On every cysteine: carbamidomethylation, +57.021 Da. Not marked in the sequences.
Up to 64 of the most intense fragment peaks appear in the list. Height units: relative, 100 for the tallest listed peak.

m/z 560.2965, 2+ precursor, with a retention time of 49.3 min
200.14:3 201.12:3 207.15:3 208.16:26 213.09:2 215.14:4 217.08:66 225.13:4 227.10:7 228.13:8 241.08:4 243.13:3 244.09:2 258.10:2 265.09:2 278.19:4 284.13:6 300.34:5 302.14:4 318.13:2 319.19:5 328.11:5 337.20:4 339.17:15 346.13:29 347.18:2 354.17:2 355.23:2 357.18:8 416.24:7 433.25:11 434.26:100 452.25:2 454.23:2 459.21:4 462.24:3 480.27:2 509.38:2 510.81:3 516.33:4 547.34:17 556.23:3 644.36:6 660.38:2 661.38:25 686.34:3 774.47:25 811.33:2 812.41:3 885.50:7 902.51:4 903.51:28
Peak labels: 200.14 internal-LN-CO; 208.16 y2; 215.14 internal-EL-CO; 217.08 b2; 225.13 internal-EL-H2O; 227.10 internal-PE; 228.13 internal-LN; 243.13 internal-EL; 284.13 internal-PEG; 318.13 a3; 319.19 y3-H2O; 328.11 b3-H2O; 337.20 y3; 339.17 internal-ELN-H2O; 346.13 b3; 357.18 internal-ELN; 416.24 y4-H2O; 434.26 y4; 454.23 internal-NLPE; 459.21 b4; 547.34 y5; 556.23 b5-NH3; 644.36 y6-NH3; 661.38 y6; 686.34 b6; 774.47 y7; 885.50 y8-H2O; 903.51 y8
Top candidate: SEELNLPEGK[Label:2H(4)]
Confidence: 0.99
Modifications: a SILAC label on K10 | Chemical formula: C47H74[2H]4N12O19 | Calculated mass: 1118.5757 Da | Explained intensity: 85% | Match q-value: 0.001 | Species: Homo sapiens | Measured neutral mass: 1118.578 Da

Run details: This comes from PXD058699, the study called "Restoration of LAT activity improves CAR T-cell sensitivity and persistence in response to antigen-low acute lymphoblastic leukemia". Taxonomy: Homo sapiens. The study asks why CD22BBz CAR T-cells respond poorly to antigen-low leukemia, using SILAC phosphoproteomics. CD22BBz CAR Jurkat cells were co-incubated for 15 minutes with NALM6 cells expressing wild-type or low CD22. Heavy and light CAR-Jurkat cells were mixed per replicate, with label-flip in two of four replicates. Proteins were cut into peptides with trypsin. Run on Q Exactive HF-X, fragmented with HCD.